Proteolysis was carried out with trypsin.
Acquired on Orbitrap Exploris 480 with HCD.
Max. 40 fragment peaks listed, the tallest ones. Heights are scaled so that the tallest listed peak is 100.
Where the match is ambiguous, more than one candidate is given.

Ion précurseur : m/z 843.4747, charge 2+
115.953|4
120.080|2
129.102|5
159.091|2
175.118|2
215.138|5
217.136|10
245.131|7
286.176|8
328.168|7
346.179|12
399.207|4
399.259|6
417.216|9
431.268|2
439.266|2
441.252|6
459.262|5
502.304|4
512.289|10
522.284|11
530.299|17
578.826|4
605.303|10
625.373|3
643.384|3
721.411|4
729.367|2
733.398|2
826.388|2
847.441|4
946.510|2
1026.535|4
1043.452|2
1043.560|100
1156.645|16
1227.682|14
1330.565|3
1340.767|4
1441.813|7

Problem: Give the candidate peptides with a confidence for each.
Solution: MITLAIPVNKPGRFE [0.99]

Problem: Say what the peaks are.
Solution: 120.08 [imm. F], 215.14 [int. IT], 217.14 [a2+], 245.13 [b2+], 286.18 [int. TLA], 328.17 [b3-H2O+], 346.18 [b3+], 399.26 [int. ITLA], 431.27 [a4+], 439.27 [int. PVNK], 441.25 [b4-H2O+], 459.26 [b4+], 502.30 [a5+], 512.29 [b5-H2O+], 522.28 [y9++], 530.30 [b5+], 578.83 [y10++], 605.30 [y5+], 625.37 [b6-H2O+], 643.38 [b6+], 721.41 [y13++], 733.40 [y6+], 847.44 [y7+], 946.51 [y8+], 1026.54 [y9-NH3+], 1043.56 [y9+], 1156.65 [y10+], 1227.68 [y11+], 1340.77 [y12+], 1441.81 [y13+]

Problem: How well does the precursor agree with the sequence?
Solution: Calc. m/z 843.4740, error +0.8 ppm.

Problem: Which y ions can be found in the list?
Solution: y5, y6, y7, y8, y9, y10, y11, y12 and y13.